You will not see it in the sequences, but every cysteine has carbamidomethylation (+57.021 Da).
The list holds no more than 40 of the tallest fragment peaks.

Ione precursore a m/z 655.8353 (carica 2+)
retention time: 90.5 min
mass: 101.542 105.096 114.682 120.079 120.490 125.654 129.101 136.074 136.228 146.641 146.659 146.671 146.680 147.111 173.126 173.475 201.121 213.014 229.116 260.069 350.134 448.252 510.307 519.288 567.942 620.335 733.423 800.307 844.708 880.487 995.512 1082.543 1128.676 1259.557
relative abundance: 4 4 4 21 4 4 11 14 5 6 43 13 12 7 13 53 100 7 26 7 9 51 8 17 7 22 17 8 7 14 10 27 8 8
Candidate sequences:
1) DISDFITAPGFK (confidence 0.99)
Chemical formula: C61H91N13O19
Backbone bonds with an ion: 8 of 11
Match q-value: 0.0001
Protein match: Inter-alpha-trypsin inhibitor heavy chain H3 (H4Q32_023225, A0ABQ8M8F2)
Taxon: Labeo rohita
Measured neutral mass: 1309.656 Da
Fragment assignments:
- 120.08: Imm-F
- 129.10: y1-H2O
- 147.11: y1
- 201.12: a2
- 229.12: b2
- 350.13: int SDF
- 448.25: y4
- 519.29: y5
- 620.34: y6
- 733.42: y7
- 880.49: y8
- 995.51: y9
- 1082.54: y10

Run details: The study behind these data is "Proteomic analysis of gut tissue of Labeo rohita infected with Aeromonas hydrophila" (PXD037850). Species of origin: Labeo rohita. Proteomic comparison of intestine tissue of Labeo rohita (rohu) infected with Aeromonas hydrophila versus PBS-injected controls, sampled 48 hours after challenge. Label-free discovery proteomics on four pooled samples per group, with targeted SRM validation. Recorded for this sample: material: intestine tissue; treatment: vehicle (PBS injection); time: 48 hours post infection. Protease used: trypsin. MS/MS on Orbitrap Fusion, fragmentation by HCD.